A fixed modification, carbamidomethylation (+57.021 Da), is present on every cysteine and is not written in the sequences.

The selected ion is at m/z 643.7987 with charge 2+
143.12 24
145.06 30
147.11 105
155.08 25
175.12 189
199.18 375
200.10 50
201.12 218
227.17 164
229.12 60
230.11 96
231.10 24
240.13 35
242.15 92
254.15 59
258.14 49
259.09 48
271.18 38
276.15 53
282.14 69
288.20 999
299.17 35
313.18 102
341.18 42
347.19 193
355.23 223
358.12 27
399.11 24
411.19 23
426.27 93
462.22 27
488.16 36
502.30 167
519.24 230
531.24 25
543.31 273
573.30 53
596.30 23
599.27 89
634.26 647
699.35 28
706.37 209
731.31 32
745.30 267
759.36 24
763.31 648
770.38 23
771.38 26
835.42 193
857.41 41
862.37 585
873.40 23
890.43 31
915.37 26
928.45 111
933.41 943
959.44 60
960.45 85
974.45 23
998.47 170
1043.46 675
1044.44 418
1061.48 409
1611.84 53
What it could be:
* GSGSYEYPVAEK	0.90
Chemical formula: C57H83N13O21; Calculated mass: 1285.5826 Da; Matched intensity: 12%; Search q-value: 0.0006; Protein's organism: Homo sapiens; Precursor neutral mass: 1285.583 Da; Residues the ladder does not order: G1-S2, G3-S4, P8-V9
What each peak is:
543.31 y5
706.37 y6
835.42 y7
347.19 y3
998.47 y8
147.11 y1
276.15 y2
258.14 y2-H2O
145.06 b2

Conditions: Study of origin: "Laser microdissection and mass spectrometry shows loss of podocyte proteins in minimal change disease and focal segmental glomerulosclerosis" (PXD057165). This one is from Homo sapiens. Observational proteomic study comparing podocyte proteins in laser-microdissected glomeruli from kidney biopsies of adults with minimal change disease and primary focal segmental glomerulosclerosis against membranous nephropathy (proteinuric control) and time-zero kidney transplant biopsies (nonproteinuric control). Each case was processed and analysed separately by label-free LC-MS/MS. Sample details: material: kidney glomeruli (laser-microdissected, FFPE biopsy); clinical group: membranous nephropathy. Protease for the digest: trypsin. Spectra were acquired on Q Exactive.